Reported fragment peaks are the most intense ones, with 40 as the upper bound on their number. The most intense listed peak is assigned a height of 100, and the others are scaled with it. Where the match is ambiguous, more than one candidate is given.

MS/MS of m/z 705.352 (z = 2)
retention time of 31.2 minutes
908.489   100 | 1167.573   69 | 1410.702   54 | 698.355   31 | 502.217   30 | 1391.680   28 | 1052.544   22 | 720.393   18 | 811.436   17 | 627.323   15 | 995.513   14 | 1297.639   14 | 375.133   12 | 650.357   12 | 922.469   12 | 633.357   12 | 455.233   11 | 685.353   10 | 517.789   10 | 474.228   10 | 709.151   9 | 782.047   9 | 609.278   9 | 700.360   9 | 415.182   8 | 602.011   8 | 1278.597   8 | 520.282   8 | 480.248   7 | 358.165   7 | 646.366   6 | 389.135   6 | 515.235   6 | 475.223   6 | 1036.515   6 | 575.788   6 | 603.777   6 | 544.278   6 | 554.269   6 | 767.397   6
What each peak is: 480.248 y4 | 627.323 y5 | 698.355 y6 | 811.436 y7 | 908.489 y8 | 995.513 y9 | 1052.544 y10 | 1167.573 y11 | 358.165 b3 | 415.182 b4 | 502.217 b5 | 1278.597 y12-H2O | 389.135 EDGS internal
Peptide: IEDGSPIAFGFEK
Confidence in the match: almost certain, 99%
PTMs: none; Monoisotopic mass: 1408.6874 Da; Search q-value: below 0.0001; Observed mass: 1408.689 Da

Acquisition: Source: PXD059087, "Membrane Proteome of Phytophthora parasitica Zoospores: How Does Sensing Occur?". Sample from Phytophthora nicotianae. The sample: material: zoospore flagella membrane fraction; time: zoospore stage; medium: V8 liquid medium, then 2% water agar for 7 days, zoospores released in water; extract: membrane-enriched (Mem-PER), SDS-PAGE gel band in-gel tryptic digest. The digesting enzyme was trypsin. The data come from timsTOF Pro.